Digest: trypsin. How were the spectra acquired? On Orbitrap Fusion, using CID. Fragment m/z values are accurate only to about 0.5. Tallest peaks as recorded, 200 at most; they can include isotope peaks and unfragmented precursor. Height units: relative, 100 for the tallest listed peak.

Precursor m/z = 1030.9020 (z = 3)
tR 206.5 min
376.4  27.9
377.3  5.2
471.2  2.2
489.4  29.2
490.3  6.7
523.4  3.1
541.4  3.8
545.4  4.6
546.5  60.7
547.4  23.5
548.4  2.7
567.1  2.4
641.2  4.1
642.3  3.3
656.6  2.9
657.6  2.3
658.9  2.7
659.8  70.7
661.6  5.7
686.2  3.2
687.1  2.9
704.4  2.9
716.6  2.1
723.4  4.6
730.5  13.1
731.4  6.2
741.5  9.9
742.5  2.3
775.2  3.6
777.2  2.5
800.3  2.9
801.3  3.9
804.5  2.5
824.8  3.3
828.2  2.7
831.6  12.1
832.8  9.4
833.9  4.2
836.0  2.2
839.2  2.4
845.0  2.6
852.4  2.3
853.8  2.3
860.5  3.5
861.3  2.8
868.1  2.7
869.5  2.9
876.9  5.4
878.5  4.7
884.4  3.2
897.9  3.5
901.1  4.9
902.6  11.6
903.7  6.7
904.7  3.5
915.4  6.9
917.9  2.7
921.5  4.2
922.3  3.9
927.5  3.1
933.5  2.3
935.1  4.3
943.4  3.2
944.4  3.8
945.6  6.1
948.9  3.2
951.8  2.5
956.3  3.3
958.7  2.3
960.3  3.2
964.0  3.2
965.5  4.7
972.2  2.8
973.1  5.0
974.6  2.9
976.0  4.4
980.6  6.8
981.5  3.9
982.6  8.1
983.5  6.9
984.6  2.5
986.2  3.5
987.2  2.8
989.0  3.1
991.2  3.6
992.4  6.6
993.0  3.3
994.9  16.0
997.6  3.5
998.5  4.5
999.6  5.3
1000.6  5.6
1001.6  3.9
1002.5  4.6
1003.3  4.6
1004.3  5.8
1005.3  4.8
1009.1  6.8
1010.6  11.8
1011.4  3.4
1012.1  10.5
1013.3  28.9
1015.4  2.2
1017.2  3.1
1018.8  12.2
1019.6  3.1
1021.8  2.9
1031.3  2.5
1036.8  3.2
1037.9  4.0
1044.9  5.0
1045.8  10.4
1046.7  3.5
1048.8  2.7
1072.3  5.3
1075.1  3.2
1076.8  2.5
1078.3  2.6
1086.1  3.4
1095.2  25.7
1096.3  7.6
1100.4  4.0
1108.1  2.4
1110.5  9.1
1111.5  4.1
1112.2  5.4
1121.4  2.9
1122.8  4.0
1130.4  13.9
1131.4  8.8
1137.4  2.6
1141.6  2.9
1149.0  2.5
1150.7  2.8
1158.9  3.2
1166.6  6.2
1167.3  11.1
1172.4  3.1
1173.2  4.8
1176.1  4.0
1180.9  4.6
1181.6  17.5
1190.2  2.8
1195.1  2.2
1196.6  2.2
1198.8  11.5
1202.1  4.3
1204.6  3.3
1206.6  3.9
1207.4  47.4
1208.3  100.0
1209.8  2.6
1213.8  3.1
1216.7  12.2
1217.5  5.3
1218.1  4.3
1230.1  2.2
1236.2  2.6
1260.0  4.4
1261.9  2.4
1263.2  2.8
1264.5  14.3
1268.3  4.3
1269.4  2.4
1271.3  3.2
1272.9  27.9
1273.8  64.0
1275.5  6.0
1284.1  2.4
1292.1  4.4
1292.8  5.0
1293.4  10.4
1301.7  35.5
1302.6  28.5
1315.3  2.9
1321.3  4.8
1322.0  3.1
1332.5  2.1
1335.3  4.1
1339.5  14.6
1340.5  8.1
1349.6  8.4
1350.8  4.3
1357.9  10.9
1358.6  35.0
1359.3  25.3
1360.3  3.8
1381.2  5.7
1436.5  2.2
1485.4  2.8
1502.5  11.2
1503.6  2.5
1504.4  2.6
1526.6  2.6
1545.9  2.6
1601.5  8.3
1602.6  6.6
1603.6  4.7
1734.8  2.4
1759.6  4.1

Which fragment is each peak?
ion	m/z
y1	376.4
y1 iso1	377.3
y2	489.4
y2 iso1	490.3
b6	541.4
y3	546.5
y3 iso1	547.4
y5	730.5
y5 iso1	731.4
b8	741.5
b8 iso1	742.5
y6	831.6
b9	869.5
y7	902.6
y7 iso1	903.7
b10	997.6
b22^2+	1045.8
b23^2+	1095.2
b11	1110.5
b11 iso1	1111.5
b26^2+	1216.7
b28^2+	1301.7
b29^2+	1358.6
y29^2+	1502.5

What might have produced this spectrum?
SGDAPITVQQLGTAYVSATTGAVATALGLK(tmt), probability 99%

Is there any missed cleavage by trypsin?
Missed cleavages: none.